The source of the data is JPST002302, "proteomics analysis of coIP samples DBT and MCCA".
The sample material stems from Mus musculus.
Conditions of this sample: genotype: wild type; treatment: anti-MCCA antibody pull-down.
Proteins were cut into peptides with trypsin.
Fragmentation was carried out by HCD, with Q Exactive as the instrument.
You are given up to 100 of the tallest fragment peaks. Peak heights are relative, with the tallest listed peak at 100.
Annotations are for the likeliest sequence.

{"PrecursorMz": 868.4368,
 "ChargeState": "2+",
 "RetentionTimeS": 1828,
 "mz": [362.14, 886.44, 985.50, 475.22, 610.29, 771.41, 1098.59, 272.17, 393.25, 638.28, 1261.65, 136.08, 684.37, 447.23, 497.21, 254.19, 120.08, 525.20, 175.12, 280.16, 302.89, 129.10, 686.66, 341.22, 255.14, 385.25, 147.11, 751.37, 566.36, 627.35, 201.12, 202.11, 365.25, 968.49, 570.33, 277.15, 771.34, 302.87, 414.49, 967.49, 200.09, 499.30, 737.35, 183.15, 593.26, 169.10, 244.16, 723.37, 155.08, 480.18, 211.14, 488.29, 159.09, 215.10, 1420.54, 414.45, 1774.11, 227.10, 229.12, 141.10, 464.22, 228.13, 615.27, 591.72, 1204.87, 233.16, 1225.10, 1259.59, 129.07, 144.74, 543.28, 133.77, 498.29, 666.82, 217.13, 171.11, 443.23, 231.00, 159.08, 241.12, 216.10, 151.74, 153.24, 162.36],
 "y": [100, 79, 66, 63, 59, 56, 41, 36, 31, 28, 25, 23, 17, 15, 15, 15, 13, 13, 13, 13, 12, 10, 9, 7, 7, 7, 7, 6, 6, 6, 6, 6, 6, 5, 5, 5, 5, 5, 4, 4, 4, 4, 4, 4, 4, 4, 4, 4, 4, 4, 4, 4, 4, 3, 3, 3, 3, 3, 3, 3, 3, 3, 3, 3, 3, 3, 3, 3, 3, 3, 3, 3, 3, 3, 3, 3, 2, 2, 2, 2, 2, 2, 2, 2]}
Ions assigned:
y_1 +R: 175.12
y_2 +P: 272.17
y_3 +L: 385.25
y_4 +N: 499.30
y_5 +A: 570.33
y_6 +G: 627.35
y_7 +G: 684.37
y_8 +S: 771.41
y_9 +D: 886.44
y_10 +V: 985.50
y_11 +L: 1098.59
y_12 +Y: 1261.65
b_2 +LP: 211.14
b_3 +C[Trioxidation]: 362.14
b_4 +I: 475.22
b_5 +Y: 638.28
b_6 +L: 751.37
y_2-NH3: 255.14
y_10-H2O: 967.49
a_2: 183.15
a_4: 447.23
a_5: 610.29
a_6: 723.37
internal GA: 129.07
internal VD: 215.10
internal NL: 228.13
internal IY: 277.15
internal PC[Trioxidation]IY: 525.20
internal PC[Trioxidation]IYLV: 737.35
immonium Y: 136.08
Leading candidate: LPC[Trioxidation]IYLVDSGGANLPR
Certainty: 90%
Molecular formula: C75H122N20O25S; Monoisotopic mass: 1734.8611 Da; Error: -1.2 ppm; Bonds covered: 14 of 15; Species: Mus musculus; Precursor neutral mass: 1734.859 Da